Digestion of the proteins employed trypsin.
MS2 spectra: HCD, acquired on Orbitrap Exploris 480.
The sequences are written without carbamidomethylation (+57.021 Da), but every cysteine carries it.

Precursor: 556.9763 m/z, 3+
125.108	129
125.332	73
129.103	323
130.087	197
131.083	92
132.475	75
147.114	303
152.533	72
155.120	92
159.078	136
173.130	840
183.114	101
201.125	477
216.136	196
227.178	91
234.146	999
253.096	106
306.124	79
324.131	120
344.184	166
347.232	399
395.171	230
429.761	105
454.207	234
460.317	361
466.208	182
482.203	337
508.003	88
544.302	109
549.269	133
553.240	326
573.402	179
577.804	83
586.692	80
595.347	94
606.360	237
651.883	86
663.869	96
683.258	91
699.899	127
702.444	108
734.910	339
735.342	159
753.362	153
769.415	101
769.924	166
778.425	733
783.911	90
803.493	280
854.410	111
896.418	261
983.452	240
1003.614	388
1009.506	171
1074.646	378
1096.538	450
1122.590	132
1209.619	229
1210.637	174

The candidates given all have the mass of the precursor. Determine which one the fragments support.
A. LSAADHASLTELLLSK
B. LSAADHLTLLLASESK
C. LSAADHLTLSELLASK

Option A, LSAADHASLTELLLSK.

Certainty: 0.99
Marked peaks:
147.114 y1
234.146 y2
347.232 y3
460.317 y4
573.402 y5
702.444 y6
803.493 y7
1003.614 y9
1074.646 y10
606.360 y11^2
663.869 y12^2
734.910 y14^2
778.425 y15^2
201.125 b2
753.362 b8
1096.538 b11
1209.619 b12
129.103 y1-18
130.087 y1-17
216.136 y2-18
769.415 y15-18^2
183.114 b2-18
735.342 b8-18
173.130 a2
131.083 int SA-28
159.078 int SA
227.178 int LL
253.096 int DH
324.131 int ADH
344.184 int LTE
395.171 int AADH